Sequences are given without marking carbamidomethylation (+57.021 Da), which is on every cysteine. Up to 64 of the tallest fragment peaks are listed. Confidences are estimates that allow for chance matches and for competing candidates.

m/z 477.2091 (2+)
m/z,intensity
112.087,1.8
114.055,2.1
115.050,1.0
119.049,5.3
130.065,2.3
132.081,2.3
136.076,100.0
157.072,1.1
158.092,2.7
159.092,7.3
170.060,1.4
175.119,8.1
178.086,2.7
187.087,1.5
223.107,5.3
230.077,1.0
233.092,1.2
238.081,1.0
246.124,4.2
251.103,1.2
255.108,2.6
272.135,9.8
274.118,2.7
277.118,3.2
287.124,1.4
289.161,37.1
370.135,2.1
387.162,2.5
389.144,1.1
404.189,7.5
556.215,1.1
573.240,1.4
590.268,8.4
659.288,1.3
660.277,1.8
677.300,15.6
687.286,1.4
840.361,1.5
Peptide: [+42.0106]-AYSWDNR (prob. 99%)
Modified residues: acetylation on the N-terminus; Molecular formula: C42H56N12O14; Error: -0.3 ppm; Cleavages seen: 6 of 6; Taxon: Drosophila melanogaster; Precursor neutral mass: 952.404 Da
Fragment matches:
  112.087 R-NH3 immonium
  114.055 b1
  136.076 Y immonium
  158.092 y1-NH3
  159.092 W immonium
  175.119 y1
  223.107 internal-YS-CO
  230.077 internal-DN
  233.092 internal-YS-H2O
  246.124 internal-SW-CO
  251.103 internal-YS
  272.135 y2-NH3
  274.118 internal-SW
  277.118 b2
  287.124 y4-NH3 2+
  289.161 y2
  387.162 y3-NH3
  389.144 internal-SWD
  404.189 y3
  573.240 y4-NH3
  590.268 y4
  659.288 y5-H2O
  660.277 y5-NH3
  677.300 y5
  840.361 y6

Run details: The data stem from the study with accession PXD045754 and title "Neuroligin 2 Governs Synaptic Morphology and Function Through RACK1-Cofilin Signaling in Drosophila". The biological source of the sample is Drosophila melanogaster. The protease here was trypsin. Acquisition: HCD on Q Exactive.